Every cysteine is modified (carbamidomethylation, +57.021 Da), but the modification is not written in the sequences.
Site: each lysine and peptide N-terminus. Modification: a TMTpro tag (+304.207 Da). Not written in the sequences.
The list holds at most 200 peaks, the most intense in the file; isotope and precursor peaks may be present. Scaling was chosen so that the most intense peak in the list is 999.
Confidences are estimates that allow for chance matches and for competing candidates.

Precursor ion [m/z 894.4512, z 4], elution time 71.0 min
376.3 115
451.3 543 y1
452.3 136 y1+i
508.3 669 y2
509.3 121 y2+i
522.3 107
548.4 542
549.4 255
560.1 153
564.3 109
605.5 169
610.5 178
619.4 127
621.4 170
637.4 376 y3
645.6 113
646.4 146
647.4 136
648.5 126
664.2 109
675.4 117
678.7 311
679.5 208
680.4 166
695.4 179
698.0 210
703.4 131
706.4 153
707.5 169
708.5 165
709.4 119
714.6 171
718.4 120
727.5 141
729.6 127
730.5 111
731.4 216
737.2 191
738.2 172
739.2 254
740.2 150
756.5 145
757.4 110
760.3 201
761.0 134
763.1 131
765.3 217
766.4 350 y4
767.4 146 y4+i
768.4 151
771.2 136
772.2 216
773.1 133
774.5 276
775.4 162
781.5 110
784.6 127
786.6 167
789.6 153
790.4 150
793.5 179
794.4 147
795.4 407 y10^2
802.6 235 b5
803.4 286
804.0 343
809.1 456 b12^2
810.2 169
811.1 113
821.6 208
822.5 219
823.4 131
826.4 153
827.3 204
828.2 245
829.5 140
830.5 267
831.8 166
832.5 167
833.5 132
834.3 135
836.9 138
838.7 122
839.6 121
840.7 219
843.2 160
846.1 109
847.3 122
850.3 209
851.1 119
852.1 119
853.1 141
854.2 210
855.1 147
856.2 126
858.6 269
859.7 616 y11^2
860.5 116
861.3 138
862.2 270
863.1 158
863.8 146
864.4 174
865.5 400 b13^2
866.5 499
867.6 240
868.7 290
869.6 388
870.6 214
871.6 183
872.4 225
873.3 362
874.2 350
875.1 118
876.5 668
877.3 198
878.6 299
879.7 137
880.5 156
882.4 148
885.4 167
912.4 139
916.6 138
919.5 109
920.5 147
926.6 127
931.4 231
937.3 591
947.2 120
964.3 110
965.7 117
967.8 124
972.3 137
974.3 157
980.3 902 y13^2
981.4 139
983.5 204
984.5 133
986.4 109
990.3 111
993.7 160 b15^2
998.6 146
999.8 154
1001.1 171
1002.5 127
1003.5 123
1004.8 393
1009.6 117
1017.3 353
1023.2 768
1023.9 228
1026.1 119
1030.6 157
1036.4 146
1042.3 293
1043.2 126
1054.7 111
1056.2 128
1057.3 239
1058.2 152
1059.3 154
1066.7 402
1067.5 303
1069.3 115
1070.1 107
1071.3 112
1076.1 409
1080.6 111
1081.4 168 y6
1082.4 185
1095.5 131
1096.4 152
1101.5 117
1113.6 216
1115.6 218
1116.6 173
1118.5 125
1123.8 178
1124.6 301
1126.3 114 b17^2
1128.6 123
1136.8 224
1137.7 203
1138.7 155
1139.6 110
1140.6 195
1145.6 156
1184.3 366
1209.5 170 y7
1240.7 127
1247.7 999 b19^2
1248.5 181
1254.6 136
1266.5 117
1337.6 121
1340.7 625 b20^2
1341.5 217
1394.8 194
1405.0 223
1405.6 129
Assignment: QQLAGCQEAVNLLQQQHDQWEEEGK
Match confidence: very high, 99%
Other possibilities: none
Modified residues: only the fixed ones
Chemical formula: C140[13C]14H242N40[15N]4O51S
Calculated mass: 3573.7767 Da
Error: -0.3 ppm
Explained intensity: 18%
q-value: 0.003
Residues whose order the peaks leave open: Q1-G5, C6-L12, Q16-H17

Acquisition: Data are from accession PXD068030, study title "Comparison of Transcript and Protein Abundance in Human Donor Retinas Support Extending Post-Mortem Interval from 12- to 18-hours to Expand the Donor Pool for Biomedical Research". Origin (species): Homo sapiens. The sample: material: retina (macular punch inferior to fovea); mixed in multiplex: post-mortem interval 12 h and 18 h, 7 donors; fraction: high pH fraction 22% acetonitrile. The protease here was trypsin. The instrument in this experiment was Orbitrap Eclipse; ions were fragmented by CID. The fragment scans are low resolution (about ±0.5 m/z).